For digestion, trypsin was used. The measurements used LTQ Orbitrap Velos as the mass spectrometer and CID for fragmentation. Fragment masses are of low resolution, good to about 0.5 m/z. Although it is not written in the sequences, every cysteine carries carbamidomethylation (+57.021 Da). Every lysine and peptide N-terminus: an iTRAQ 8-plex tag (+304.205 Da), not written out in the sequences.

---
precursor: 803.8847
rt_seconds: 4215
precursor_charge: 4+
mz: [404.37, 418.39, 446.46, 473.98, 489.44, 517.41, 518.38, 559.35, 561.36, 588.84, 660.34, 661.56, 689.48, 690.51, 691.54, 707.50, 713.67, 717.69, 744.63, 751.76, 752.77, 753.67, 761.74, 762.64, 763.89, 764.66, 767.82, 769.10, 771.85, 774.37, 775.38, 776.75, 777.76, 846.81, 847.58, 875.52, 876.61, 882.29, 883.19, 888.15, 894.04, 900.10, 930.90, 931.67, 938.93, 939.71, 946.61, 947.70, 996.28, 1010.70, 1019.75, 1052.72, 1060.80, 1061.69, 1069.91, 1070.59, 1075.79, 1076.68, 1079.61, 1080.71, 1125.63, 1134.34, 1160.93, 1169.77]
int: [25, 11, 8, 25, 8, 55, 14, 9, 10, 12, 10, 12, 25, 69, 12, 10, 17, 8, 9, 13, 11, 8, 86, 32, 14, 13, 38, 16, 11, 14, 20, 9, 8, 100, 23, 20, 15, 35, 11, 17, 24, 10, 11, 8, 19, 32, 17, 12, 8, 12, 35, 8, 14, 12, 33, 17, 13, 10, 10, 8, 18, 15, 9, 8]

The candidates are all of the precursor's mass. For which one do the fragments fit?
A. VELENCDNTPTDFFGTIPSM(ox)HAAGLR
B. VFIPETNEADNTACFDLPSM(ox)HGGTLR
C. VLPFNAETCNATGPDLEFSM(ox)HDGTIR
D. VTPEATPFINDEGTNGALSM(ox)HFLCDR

Answer: C (VLPFNAETCNATGPDLEFSM(ox)HDGTIR). Tally of matched b and y ions: 5 for A, 7 for B, 18 for C and 5 for D.

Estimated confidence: 0.99
Peak assignments:
* 846.81 = y15++
* 517.41 = b2+
* 767.82 = y13++
* 882.29 = y16++
* 1069.91 = y19++
* 404.37 = b1+
* 875.52 = b5+
* 938.93 = y17++
* 946.61 = b6+ or b15++
* 1134.34 = y20++
* 876.61 = b5+ iso1
* 518.38 = b2+ iso1
* 1075.79 = b7+
* 661.56 = y11++
* 1076.68 = b7+ iso1
* 561.36 = y5+
* 1079.61 = y9+
* 446.46 = y4+
* 489.44 = a2+
* 1080.71 = y9+ iso1
* 1169.77 = y21++